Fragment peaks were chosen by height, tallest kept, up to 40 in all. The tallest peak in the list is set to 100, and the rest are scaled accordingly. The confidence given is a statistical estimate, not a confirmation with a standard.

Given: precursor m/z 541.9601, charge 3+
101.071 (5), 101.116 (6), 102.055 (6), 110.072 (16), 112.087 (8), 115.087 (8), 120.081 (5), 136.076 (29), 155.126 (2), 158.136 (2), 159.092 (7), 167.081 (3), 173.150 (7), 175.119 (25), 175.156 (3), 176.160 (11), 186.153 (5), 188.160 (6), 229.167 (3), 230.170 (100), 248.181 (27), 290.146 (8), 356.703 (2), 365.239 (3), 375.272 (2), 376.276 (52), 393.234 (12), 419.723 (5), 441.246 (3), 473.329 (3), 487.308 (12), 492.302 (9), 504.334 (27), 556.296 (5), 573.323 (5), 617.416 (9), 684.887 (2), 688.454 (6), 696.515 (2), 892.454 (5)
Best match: [TMT6plex]-YYRGS[Phospho]ALQK[TMT6plex] (near certain, 99%)
Modified residues: a TMT 6/10/11-plex tag on the N-terminus, phosphorylation on S5 and a TMT 6/10/11-plex tag on K9
Chemical formula: C65[13C]8H117N16[15N]2O21P
Precursor mass error: -0.2 ppm
Backbone bonds with an ion: 7 of 8
From protein: RNA-binding protein 25 (RBM25, P49756)
Precursor neutral mass: 1622.858 Da
Assignments:
101.071 5 immonium Q
101.116 6 n/a
102.055 6 n/a
110.072 16 n/a
112.087 8 immonium R-NH3
115.087 8 n/a
120.081 5 n/a
136.076 29 immonium Y
155.126 2 n/a
158.136 2 n/a
159.092 7 n/a
167.081 3 n/a
173.150 7 n/a
175.119 25 n/a
175.156 3 n/a
176.160 11 n/a
186.153 5 n/a
188.160 6 n/a
229.167 3 n/a
230.170 100 intact tag
248.181 27 n/a
290.146 8 n/a
356.703 2 b3²⁺
365.239 3 a1
375.272 2 n/a
376.276 52 y1
393.234 12 b1
419.723 5 b5-H3PO4²⁺
441.246 3 n/a
473.329 3 n/a
487.308 12 y2-NH3
492.302 9 n/a
504.334 27 y2
556.296 5 b2
573.323 5 n/a
617.416 9 y3
684.887 2 n/a
688.454 6 y4
696.515 2 n/a
892.454 5 n/a

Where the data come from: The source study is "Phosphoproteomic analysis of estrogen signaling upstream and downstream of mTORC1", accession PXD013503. Sample source (organism): Homo sapiens. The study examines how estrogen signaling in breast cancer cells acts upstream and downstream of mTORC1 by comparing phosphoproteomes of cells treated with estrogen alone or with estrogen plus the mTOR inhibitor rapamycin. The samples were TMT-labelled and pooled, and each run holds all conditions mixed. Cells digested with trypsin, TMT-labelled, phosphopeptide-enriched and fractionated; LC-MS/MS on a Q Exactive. Sample details: strain: MCF-7; material: cells; mixed conditions: estrogen; estrogen plus rapamycin. Measured on Q Exactive.